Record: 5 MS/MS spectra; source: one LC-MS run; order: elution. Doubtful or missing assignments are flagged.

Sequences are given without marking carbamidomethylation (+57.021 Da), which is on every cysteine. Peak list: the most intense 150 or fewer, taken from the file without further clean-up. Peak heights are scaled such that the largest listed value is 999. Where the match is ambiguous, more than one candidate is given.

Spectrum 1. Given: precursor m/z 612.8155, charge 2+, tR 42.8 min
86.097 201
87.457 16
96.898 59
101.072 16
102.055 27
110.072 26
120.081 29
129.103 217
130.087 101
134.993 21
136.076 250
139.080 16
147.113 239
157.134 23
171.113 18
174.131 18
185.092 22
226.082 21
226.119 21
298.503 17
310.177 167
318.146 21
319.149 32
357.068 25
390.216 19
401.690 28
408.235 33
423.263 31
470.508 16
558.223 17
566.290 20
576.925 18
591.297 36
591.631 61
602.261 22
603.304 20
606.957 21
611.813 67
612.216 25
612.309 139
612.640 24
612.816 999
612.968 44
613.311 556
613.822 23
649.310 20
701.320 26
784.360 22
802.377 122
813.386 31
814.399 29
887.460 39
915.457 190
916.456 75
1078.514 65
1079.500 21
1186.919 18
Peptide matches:
* SRN[+0.9840]NEVTLYK, more likely than not, 65%
* SRNN[+0.9840]EVTLYK, less likely, 30%
Neutral mass: 1223.616 Da
Annotation (first sequence):
612.816: p++
136.076: imm. Y
147.113: y(1)
129.103: y(1)-H2O
86.097: imm. L/I
915.457: b(8)
310.177: y(2)
802.377: b(7)
130.087: y(1)-NH3
916.456: b(8) isotope
1078.514: b(9)
887.460: a(8)
423.263: y(3)
401.690: b(7)++
102.055: imm. E
701.320: b(6)
602.261: b(5)
784.360: b(7)-H2O

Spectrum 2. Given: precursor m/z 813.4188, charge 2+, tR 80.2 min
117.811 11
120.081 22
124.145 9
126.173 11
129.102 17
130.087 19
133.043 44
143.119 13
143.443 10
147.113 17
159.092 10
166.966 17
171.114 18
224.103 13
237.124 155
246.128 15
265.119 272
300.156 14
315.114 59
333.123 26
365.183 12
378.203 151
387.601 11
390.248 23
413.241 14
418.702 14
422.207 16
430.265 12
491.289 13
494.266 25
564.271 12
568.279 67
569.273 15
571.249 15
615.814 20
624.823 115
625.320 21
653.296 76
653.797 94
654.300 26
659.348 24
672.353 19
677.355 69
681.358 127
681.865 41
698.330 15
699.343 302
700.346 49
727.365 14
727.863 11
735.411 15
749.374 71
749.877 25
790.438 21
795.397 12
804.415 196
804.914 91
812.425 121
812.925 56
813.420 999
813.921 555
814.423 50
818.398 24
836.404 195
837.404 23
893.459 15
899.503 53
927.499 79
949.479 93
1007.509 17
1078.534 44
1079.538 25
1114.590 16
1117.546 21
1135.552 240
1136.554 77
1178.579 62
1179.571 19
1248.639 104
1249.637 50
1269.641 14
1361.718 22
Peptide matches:
* TYIIGELHPD[-18.0106]DRSK, about even, 45%
* TYIIGELHPDD[-18.0106]RSK, about even, 45%
Neutral mass: 1624.823 Da
Annotation (first sequence):
813.420: p++
813.921: p++ isotope
699.343: y(6)
265.119: b(2)
1135.552: y(10)
804.415: p-H2O++
836.404: y(7)
237.124: a(2)
378.203: b(3)
681.358: y(12)++
624.823: y(11)++
1248.639: y(11)
949.479: y(8)
804.914: p-H2O++ isotope
927.499: b(8)
1136.554: y(10) isotope
677.355: b(6)
568.279: y(10)++
899.503: a(8)
1249.637: y(11) isotope
814.423: p++ 2nd isotope
700.346: y(6) isotope
1078.534: y(9)
681.865: y(12)++ isotope
1079.538: y(9) isotope
659.348: b(6)-H2O
818.398: y(7)-H2O
837.404: y(7) isotope
390.248: y(3)
1361.718: y(12)
1117.546: y(10)-H2O
625.320: y(11)++ isotope
790.438: b(7)
615.814: y(11)-H2O++
130.087: y(1)-NH3
672.353: y(12)-H2O++
171.114: int IG
147.113: y(1)
129.102: y(1)-H2O
413.241: int IIGE
418.702: y(7)++
300.156: int IGE
143.119: int IG-CO
491.289: b(4)

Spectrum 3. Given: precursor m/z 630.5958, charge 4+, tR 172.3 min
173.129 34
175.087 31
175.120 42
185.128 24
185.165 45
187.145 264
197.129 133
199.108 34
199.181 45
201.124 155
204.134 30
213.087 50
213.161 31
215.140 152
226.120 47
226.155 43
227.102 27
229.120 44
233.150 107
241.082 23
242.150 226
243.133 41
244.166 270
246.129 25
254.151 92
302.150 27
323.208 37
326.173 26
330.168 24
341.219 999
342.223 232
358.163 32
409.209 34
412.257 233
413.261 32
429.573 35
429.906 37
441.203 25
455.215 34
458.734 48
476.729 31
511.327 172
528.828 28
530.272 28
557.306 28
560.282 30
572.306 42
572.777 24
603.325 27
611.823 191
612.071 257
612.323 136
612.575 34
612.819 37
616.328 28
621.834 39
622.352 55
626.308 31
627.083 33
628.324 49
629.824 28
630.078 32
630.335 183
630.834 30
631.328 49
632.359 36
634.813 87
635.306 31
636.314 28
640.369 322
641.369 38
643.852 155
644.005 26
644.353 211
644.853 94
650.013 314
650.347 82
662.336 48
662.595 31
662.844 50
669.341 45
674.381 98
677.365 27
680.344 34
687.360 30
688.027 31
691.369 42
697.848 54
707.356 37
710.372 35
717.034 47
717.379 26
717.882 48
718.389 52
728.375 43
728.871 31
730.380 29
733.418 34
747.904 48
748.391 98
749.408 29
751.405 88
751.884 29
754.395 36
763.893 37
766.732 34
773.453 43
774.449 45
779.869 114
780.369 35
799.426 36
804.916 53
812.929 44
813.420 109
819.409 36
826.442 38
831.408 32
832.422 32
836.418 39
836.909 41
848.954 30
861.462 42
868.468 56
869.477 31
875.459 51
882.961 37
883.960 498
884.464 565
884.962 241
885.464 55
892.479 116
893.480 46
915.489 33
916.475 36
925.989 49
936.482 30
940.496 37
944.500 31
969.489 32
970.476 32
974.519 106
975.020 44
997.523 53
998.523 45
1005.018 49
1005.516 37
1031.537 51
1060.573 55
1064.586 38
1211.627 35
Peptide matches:
* AAVLW[+15.9949]ELHKPFTIEDIEVAPPK, about even, 60%
* AAVLWELH[+15.9949]KPFTIEDIEVAPPK, less likely, 5%
Neutral mass: 2518.354 Da
Annotation (first sequence):
341.219: y(3)
884.464: b(15)++ isotope
883.960: b(15)++
640.369: y(6)
244.166: y(2)
884.962: b(15)++ 2nd isotope
412.257: y(4)
342.223: y(3) isotope
242.150: b(3)
511.327: y(5)
868.468: y(8)
885.464: b(15)++ 3rd isotope
622.352: y(6)-H2O
997.523: y(9)
875.459: b(15)-NH3++
1005.018: b(17)++
998.523: y(9) isotope
226.155: y(2)-H2O
641.369: y(6) isotope
1064.586: b(9)
826.442: b(14)++
940.496: b(16)++
1005.516: b(17)++ isotope
323.208: y(3)-H2O
799.426: b(7)
413.261: y(4) isotope
358.163: int IED
869.477: y(8) isotope
936.482: b(8)
557.306: b(5)

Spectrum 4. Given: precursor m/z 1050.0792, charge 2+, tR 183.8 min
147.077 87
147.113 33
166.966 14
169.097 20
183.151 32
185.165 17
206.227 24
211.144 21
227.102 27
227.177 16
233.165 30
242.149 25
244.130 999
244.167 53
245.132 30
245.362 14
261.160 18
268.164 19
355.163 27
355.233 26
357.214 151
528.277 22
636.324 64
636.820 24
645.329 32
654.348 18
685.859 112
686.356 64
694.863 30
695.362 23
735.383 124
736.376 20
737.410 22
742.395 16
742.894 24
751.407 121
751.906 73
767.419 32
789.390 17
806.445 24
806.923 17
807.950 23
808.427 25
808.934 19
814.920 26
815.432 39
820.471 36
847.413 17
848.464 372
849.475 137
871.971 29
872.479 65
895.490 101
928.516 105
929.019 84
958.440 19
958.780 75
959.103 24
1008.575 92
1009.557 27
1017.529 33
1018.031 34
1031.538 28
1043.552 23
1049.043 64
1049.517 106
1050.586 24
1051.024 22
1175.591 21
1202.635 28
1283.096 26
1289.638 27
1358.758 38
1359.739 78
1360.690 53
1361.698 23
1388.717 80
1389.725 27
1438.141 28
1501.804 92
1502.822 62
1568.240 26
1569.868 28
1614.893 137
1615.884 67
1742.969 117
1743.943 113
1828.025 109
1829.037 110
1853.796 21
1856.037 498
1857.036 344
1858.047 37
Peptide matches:
* SRNITYLPAGQ[+0.9840]SVLLQLPQ, about even, 55%
* SNRITYLPAGQ[+0.9840]SVLLQLPQ, less likely, 30%
Neutral mass: 2098.144 Da
Annotation (first sequence):
244.130: y(2)
1856.037: b(17)
848.464: b(7)
1857.036: b(17) isotope
357.214: y(3)
1614.893: b(15)
849.475: b(7) isotope
735.383: b(6)
751.407: b(14)++
1742.969: b(16)
685.859: b(13)-H2O++
928.516: b(17)++
1501.804: b(14)
1008.575: y(9)-H2O
147.077: y(1)
929.019: b(17)++ isotope
1388.717: b(13)
751.906: b(14)++ isotope
1615.884: b(15) isotope
686.356: b(13)-H2O++ isotope
636.324: b(12)-H2O++
1858.047: b(17) 2nd isotope
820.471: a(7)
645.329: b(12)++
183.151: int LP-CO
245.132: y(2) isotope
694.863: b(13)++
871.971: b(16)++
1202.635: b(11)
355.163: int PAGQ[+0.9840]
1289.638: b(12)
1009.557: y(9)-NH3
1389.725: b(13) isotope
227.102: y(2)-NH3
355.233: int LLQ
242.149: int LQ
742.894: b(14)-NH3++
695.362: b(13)++ isotope
807.950: b(15)++
211.144: int LP
169.097: int PA
742.395: b(14)-H2O++
227.177: int LL

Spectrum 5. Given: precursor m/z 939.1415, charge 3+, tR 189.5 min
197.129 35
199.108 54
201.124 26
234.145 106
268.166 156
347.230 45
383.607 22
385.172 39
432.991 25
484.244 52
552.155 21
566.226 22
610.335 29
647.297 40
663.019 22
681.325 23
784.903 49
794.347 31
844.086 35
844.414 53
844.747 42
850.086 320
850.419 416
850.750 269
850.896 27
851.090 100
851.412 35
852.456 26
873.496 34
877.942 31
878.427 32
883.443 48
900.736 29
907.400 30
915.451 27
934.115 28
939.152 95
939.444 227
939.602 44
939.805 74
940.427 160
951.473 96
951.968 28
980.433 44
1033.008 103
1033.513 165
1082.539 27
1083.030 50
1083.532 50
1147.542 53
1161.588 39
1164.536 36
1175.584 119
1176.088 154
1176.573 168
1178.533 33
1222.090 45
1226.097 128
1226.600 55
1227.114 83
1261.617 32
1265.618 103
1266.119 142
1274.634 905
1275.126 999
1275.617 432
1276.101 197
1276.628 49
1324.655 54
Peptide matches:
* APVPTGEVYFADSFDRGSLSGW[+15.9949]ILSK, less likely, 35%
Neutral mass: 2814.403 Da
Annotation:
1275.126: y(23)++ isotope
1274.634: y(23)++
1275.617: y(23)++ 2nd isotope
850.419: y(23)+++ isotope
850.086: y(23)+++
850.750: y(23)+++ 2nd isotope
1033.513: y(18)++ isotope
268.166: b(3)
1176.088: y(21)++ isotope
1266.119: y(23)-H2O++ isotope
1226.097: y(22)++
1175.584: y(21)++
234.145: y(2)
1033.008: y(18)++
1265.618: y(23)-H2O++
851.090: y(23)+++ 3rd isotope
951.473: y(17)++
1226.600: y(22)++ isotope
199.108: int PT
484.244: int PTGEV
784.903: y(14)++
347.230: y(3)
385.172: int PTGE
197.129: int PV
877.942: y(16)++
951.968: y(17)++ isotope
1082.539: y(19)++
201.124: int SL

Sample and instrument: Origin (species): Mus musculus. Conditions of this sample: material: primary hepatocytes; genotype: liver-specific Cluh knockout. Proteolysis was carried out with trypsin. Run on Q Exactive, fragmented with HCD.